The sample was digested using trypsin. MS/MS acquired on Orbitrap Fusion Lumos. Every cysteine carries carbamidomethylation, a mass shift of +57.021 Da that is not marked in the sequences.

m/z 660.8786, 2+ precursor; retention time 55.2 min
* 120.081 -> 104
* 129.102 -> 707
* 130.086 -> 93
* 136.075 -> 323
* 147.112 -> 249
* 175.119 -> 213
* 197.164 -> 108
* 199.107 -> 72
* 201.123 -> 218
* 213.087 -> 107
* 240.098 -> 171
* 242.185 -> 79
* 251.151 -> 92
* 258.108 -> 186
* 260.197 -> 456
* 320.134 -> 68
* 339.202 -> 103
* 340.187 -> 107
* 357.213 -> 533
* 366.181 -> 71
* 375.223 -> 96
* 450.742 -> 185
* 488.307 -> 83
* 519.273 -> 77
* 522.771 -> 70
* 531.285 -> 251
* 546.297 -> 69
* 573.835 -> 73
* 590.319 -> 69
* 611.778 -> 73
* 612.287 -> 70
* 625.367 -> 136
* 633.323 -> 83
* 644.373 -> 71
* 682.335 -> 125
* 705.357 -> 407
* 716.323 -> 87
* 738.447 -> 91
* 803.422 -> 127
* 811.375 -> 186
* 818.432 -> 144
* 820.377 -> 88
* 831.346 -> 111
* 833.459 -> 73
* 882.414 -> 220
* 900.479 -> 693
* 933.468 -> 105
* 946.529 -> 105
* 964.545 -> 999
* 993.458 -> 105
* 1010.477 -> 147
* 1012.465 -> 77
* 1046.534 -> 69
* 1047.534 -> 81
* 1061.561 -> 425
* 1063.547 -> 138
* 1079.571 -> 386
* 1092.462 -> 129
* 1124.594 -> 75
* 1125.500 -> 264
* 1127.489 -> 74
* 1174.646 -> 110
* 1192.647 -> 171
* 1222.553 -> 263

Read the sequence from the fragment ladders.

The neutral mass calculated from the precursor m/z 660.8786 and charge 2+ is 1319.743 Da.

y series, reading in from the C-terminus, initial value water plus a proton (19.018):
y1 147.112: +128.094 = K
y2 260.197: +113.085 = L/I
y3 375.223: +115.026 = D
y4 488.307: +113.084 = L/I
y5 625.367: +137.060 = H
y6 738.447: +113.080 = L/I
y8 964.545: +226.098 = a gap that could be E + P
y9 1079.571: +115.026 = D
y10 1192.647: +113.076 = L/I
From the last y ion to the whole peptide (MH+): 128.10 = K

b series, N-terminal end first, starting from the mass of a proton (1.007):
b2 242.185: +241.178 = a gap that could be K + L/I
b3 357.213: +115.028 = D
b(n) 833.459: +476.246 = a stretch of undetermined residues
b(n) 946.529: +113.070 = L/I
b(n) 1061.561: +115.032 = D
b(n) 1174.646: +113.085 = L/I
Interval from the last b ion to the full peptide (MH+ less H2O): 128.09 = K

From these steps alone: KLD{226.098}LHLDLK. Read L as L or I.

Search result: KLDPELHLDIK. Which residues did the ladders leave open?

PE accounts for the 226.098 gap (calc. 226.095).
The peptide's calculated mass is 1319.745 Da.

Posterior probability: 99%
Peak labels: 147.112 (y1 +K); 260.197 (y2 +I); 375.223 (y3 +D); 488.307 (y4 +L); 625.367 (y5 +H); 738.447 (y6 +L); 964.545 (y8 +PE); 1079.571 (y9 +D); 1192.647 (y10 +L); 242.185 (b2 +KL); 357.213 (b3 +D); 833.459 (b7); 946.529 (b8 +L); 1061.561 (b9 +D); 531.285 (b9(2+)); 1174.646 (b10 +I); 129.102 (y1-H2O); 130.086 (y1-NH3); 339.202 (b3-H2O); 340.187 (b3-NH3); 522.771 (b9-NH3(2+)); 705.357 (internal-PELHLD)